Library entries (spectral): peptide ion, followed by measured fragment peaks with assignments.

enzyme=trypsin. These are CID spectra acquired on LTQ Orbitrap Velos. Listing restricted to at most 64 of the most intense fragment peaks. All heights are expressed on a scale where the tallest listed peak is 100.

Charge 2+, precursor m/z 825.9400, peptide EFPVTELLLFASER
391.193	43	y3
462.230	58	y4
486.266	7	?
518.256	12	?
571.258	6	?
591.286	7	y5-H2O
609.297	100	y5
619.299	11	?
636.312	12	?
667.304	7	?
674.353	6	?
679.381	8	?
685.309	6	?
686.274	13	?
687.883	84	y12++
690.343	7	?
704.343	10	?
712.374	10	?
712.874	10	?
722.382	55	y6
748.329	13	?
765.400	6	?
768.916	12	?
769.419	16	?
772.887	18	?
787.355	12	?
792.400	11	?
798.403	17	b7-H2O
799.360	9	?
807.930	21	?
811.423	7	?
811.759	10	?
835.467	17	y7
872.407	12	?
872.907	14	?
890.482	13	?
890.643	6	?
890.859	11	?
891.064	9	?
894.948	10	?
900.914	22	?
911.486	23	b8-H2O
925.991	13	?
929.497	23	b8
948.555	17	y8
957.458	19	?
975.498	8	?
976.018	7	?
976.520	19	?
1024.569	22	b9-H2O
1042.582	40	b9
1057.521	9	?
1059.433	6	?
1077.595	10	y9
1093.534	9	?
1109.115	6	?
1128.553	18	?
1148.086	15	?
1171.636	14	b10-H2O
1178.644	14	y10
1189.649	24	b10
1242.677	9	b11-H2O
1260.686	23	b11
1374.765	16	y12
P(correct): 0.99

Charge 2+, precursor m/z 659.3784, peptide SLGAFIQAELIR
233.164	13	int. FI-CO
258.144	15	b3
261.160	18	int. FI
274.188	14	?
288.203	24	y2
301.187	6	a4
311.172	12	b4-H2O
329.182	21	b4
360.227	25	?
401.287	44	y3
448.254	6	a5
458.239	32	b5-H2O
473.312	13	?
476.251	33	b5
487.299	18	?
528.805	10	?
530.329	36	y4
559.322	34	y10++
561.341	6	a6
571.324	21	b6-H2O
588.340	15	?
589.335	39	b6
601.367	54	y5
616.343	22	?
632.855	11	?
641.331	7	?
641.839	9	?
643.345	6	?
699.393	6	?
700.374	8	?
701.429	11	?
717.393	18	b7
729.425	100	y6
770.419	6	b8-H2O
772.398	6	?
776.658	7	?
776.906	14	?
777.157	11	?
781.851	6	?
788.432	15	b8
791.423	9	?
791.760	9	?
792.095	7	?
803.707	9	?
804.039	7	?
830.460	13	?
842.509	89	y7
844.442	36	?
850.450	6	?
899.469	6	b9-H2O
900.459	10	?
917.476	19	b9
957.537	31	?
989.578	68	y8
1012.553	6	b10-H2O
1030.553	14	b10
1043.577	15	?
1056.609	33	?
1058.627	8	?
1060.624	6	y9
1117.636	31	y10
1125.629	9	b11-H2O
1142.649	17	?
1143.646	29	b11
P(correct): 0.99

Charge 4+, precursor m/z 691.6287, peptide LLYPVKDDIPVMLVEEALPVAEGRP
329.193	11	y3
363.199	72	y7++
390.238	7	b3
458.232	10	y4
491.764	15	?
515.303	7	?
529.306	23	b9++
531.290	9	?
569.642	14	?
584.802	9	?
586.840	8	?
610.329	57	y6-H2O
627.362	12	b11++
632.344	12	?
632.799	7	?
633.834	13	y12++
634.337	29	?
641.348	28	?
642.677	38	?
662.863	50	?
663.114	79	?
663.363	60	?
672.341	15	?
676.882	11	?
677.393	10	?
680.368	9	?
707.409	13	?
723.416	18	?
725.392	100	y7
749.424	15	b13++
750.850	8	?
751.106	10	?
769.437	8	?
780.421	7	?
786.391	9	?
796.426	19	y15-H2O++
798.951	12	b14++
799.463	12	?
802.458	8	?
802.947	7	?
807.882	10	?
823.167	7	?
823.427	10	?
828.914	19	?
839.421	7	?
846.460	9	?
846.780	9	?
851.989	18	?
853.958	32	y16++
863.480	8	b15++
864.427	17	?
869.445	9	?
883.481	85	b24+++
901.526	9	?
906.969	15	?
921.469	12	?
922.503	11	?
927.995	13	b16++
946.448	8	?
963.515	98	b17++
982.520	11	?
1006.562	8	?
1020.060	83	b18++
1057.589	36	b9
P(correct): 0.99

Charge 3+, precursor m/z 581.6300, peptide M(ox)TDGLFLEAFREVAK
216.123	2	?
221.095	2	a2
249.090	7	b2
317.216	2	y3
346.105	2	b3-H2O
364.117	2	b3
369.238	7	?
396.187	1	?
397.170	3	?
410.737	6	y7++
425.165	5	?
447.259	4	?
475.258	4	y8++
475.758	4	y8++ 13C
507.947	1	?
516.211	2	b5-H2O
516.298	3	?
524.600	3	?
526.615	17	?
531.801	15	y9++
535.949	2	?
538.836	3	?
538.948	4	?
539.281	7	?
539.827	1	?
544.950	100	?
545.115	1	?
548.287	2	?
548.629	2	?
554.293	76	?
555.623	3	?
560.297	88	precursor-CH4SO+++
561.293	14	?
561.945	3	?
563.945	3	?
569.623	24	?
569.954	51	?
603.345	2	?
605.334	44	y10++
661.875	5	y11++
675.575	11	?
690.387	33	y12++
699.860	2	?
704.831	3	b12-H2O++
705.331	3	b12-H2O++ 13C
716.436	5	?
739.389	1	y13-NH3++
747.900	59	y13++
754.355	2	?
759.407	1	?
759.908	1	?
763.365	1	b13++
781.903	1	?
789.419	5	y14-H2O++
789.896	5	?
790.381	4	b14-NH3++
794.409	1	?
794.912	2	?
798.424	15	y14++
803.416	79	?
817.414	2	?
817.904	1	?
905.410	1	b8-H2O
950.528	2	?
P(correct): 0.99